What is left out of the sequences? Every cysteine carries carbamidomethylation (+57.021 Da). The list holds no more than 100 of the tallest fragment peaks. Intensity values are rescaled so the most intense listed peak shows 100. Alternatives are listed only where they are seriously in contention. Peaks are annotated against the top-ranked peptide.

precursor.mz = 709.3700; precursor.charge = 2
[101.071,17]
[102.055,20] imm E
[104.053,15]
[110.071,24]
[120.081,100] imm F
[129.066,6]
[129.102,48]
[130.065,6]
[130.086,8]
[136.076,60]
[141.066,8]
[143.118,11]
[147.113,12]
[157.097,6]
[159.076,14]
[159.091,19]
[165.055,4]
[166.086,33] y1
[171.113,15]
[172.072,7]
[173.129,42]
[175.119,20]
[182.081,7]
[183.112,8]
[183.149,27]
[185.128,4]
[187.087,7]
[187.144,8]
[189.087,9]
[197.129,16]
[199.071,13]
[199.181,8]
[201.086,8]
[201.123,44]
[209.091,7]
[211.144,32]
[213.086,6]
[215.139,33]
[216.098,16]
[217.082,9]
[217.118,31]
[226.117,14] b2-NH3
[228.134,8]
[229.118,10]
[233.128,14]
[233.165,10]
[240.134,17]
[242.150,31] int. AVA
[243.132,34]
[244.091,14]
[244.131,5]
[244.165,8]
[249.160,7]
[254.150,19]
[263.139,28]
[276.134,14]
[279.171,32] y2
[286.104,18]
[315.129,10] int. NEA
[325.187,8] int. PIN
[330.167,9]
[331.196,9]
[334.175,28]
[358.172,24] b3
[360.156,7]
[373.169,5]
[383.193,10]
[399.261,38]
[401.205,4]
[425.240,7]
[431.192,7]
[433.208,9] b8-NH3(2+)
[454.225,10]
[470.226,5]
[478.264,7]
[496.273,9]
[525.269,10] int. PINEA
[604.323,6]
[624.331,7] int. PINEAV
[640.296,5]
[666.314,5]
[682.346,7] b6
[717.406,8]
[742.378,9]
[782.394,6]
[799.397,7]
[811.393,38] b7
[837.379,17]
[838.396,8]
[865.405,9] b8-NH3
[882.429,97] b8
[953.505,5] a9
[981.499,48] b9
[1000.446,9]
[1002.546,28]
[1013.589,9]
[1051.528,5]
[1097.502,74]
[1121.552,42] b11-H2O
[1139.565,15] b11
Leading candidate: NKDPINEAVASLF
Certainty: confident, 99%
Modifications: none; Formula: C63H100N16O21; Bond coverage: 7 of 12; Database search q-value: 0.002; Protein match: Myosin motor domain-containing protein (NEMVEDRAFT_v1g4553, A7RUF9); Residues whose order the peaks leave open: N1-D3, P4-N6, A10-S11

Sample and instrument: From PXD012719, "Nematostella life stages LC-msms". The sample material stems from Nematostella vectensis. The protease used was trypsin. Instrument = Q Exactive. Note that fragments of known charge are reported as if singly charged.